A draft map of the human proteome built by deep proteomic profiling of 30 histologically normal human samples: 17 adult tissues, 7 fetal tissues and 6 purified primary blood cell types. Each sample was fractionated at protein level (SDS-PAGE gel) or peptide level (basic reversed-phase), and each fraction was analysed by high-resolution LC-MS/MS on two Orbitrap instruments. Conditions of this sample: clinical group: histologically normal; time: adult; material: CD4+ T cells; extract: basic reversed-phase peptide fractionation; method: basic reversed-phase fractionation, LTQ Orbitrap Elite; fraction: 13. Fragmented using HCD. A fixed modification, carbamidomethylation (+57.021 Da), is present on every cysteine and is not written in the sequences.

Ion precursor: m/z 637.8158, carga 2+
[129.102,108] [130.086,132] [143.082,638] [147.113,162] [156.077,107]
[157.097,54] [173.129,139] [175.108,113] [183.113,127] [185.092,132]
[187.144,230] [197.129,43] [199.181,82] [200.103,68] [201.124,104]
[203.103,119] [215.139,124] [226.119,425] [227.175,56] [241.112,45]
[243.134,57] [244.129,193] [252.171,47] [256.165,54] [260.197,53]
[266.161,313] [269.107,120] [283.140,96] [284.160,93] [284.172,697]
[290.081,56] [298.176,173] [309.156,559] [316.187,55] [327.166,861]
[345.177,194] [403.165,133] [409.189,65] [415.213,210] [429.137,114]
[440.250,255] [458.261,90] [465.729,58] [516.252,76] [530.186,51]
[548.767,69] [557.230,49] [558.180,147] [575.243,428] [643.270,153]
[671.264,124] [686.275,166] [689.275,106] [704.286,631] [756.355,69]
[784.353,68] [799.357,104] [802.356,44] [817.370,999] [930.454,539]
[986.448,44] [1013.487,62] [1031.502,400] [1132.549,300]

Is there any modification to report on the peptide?
Yes, the peptide has carbamylation on the N-terminus.

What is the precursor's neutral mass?
Take the m/z, subtract 1.00728, multiply what remains by 2, and you get 1273.617 Da.

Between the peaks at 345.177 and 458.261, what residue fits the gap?
It works out to 113.084, which fits leucine or isoleucine (L/I) (residue mass 113.084).

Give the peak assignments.
y1-H2O: 129.10
y1-NH3: 130.09
b1: 143.08
y1: 147.11
int(TT-CO): 175.11
int(TT-H2O): 185.09
int(TL-CO): 187.14
int(TL-H2O): 197.13
int(LL-CO): 199.18
int(TT): 203.10
int(TL): 215.14
b2-H2O: 226.12
int(LL): 227.18
int(MH-CO): 241.11
int(LE): 243.13
b2: 244.13
y2-H2O: 266.16
int(MH): 269.11
y2: 284.17
int(EC): 290.08
int(TTL-H2O): 298.18
int(TTL): 316.19
b3-H2O: 327.17
b3: 345.18
int(LEC): 403.17
y6^2: 409.19
y3: 415.21
int(CMH): 429.14
b4-H2O: 440.25
b4: 458.26
y7^2: 465.73
y8^2: 516.25
y4-H2O: 557.23
int(ECMH): 558.18
y4: 575.24
y5-H2O: 686.28
y5: 704.29
y6-H2O: 799.36
y6: 817.37
y7: 930.45
y8-H2O: 1013.49
y8: 1031.50
y9: 1132.55

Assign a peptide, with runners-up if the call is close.
(+43.01)-VTTLLECMHK (prob. 99%)

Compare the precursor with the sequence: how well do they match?
theoretical_mz=637.8152; error=+0.9 ppm.